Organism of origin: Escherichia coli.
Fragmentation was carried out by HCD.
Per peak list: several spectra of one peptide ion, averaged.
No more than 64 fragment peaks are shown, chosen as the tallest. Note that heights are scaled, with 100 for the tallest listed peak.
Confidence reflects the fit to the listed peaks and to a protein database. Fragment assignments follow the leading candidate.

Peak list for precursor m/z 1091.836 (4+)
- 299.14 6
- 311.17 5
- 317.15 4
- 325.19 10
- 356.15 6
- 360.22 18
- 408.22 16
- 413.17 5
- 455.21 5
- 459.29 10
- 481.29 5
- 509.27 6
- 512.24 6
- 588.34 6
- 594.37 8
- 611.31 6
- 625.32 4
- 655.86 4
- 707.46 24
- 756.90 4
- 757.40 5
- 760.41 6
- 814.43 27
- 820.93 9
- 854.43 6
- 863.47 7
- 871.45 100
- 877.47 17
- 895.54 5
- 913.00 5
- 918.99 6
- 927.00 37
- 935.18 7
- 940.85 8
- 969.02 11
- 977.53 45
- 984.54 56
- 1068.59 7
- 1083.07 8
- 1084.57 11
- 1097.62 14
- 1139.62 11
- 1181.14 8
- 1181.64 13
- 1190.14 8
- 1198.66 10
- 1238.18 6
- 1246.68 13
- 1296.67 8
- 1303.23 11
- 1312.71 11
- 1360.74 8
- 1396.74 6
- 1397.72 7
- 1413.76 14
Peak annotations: 299.14 = internal-TNT-H2O, 317.15 = internal-TNT, 325.19 = internal-PNI, 356.15 = internal-PEE, 360.22 = y3, 413.17 = internal-GPEE, 455.21 = internal-PEEV, 459.29 = y4, 481.29 = b5, 588.34 = y5, 594.37 = b6, 655.86 = b13^2+, 707.46 = b7, 756.90 = b15^2+, 757.40 = b15^2+ isotope, 814.43 = y7, 820.93 = b16^2+, 854.43 = y8-NH3, 871.45 = y8, 877.47 = b17^2+, 895.54 = b9, 927.00 = b18^2+, 940.85 = b27^3+, 969.02 = b19-NH3^2+, 977.53 = b19^2+, 984.54 = y9, 1083.07 = b21^2+, 1097.62 = y10, 1139.62 = b22^2+, 1181.14 = b23-H2O^2+, 1181.64 = y11-NH3, 1190.14 = b23^2+, 1198.66 = y11, 1238.18 = b24-NH3^2+, 1246.68 = b24^2+, 1303.23 = b25^2+, 1312.71 = y12, 1360.74 = y38^3+, 1396.74 = y13-NH3, 1397.72 = y13-NH3 isotope, 1413.76 = y13
Candidate: AGRPVLISTGDKDMAQLVTPNITLINTMTNTILGPEEVVNK - 0.99
Molecular formula: C189H323N51O62S2; Share of listed intensity explained: 86%; Bond coverage: 27 of 40; Protein match: DNA polymerase I (polA, P00582); Protein positions: 128-168; Organism: Escherichia coli; Residues whose order the peaks leave open: A1-R3, P4-V5, S8-T9, G10-D13, M14-A15, P20-N21, N26-T27, P35-E36, V39-K41